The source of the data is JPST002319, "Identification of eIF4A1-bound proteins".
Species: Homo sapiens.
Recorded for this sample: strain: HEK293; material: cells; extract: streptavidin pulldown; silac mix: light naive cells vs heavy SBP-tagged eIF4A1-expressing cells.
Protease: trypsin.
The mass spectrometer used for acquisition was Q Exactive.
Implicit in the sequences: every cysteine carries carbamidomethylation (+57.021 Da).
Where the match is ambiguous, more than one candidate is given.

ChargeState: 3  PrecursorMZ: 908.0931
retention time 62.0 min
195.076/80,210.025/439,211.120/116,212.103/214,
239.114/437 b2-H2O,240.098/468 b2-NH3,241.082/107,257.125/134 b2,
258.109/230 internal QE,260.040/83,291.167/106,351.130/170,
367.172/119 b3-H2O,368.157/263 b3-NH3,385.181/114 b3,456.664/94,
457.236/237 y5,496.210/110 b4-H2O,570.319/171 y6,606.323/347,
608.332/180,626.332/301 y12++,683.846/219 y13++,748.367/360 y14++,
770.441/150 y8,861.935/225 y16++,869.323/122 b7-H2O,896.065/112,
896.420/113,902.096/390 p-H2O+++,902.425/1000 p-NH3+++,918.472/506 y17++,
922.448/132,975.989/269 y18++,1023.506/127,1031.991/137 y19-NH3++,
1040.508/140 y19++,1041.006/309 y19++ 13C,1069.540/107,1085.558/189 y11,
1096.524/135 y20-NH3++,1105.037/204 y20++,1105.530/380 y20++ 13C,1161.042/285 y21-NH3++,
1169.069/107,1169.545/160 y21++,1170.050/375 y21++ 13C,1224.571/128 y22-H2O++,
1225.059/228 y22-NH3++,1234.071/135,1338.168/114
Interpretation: QQQEEEDLNLEDR[Label:13C(6)15N(4)]GEETVLGGGTR[Label:13C(6)15N(4)]
Confidence: secure, 99%
Molecular formula: C96[13C]12H176N26[15N]8O47
Calculated monoisotopic mass: 2721.2592 Da
Share of listed intensity explained: 75%
Bond coverage: 14 of 23
Organism: Homo sapiens
Observed mass: 2721.257 Da
Order taken from the database: N9-L10, G14-E16, T17-V18, G20-R24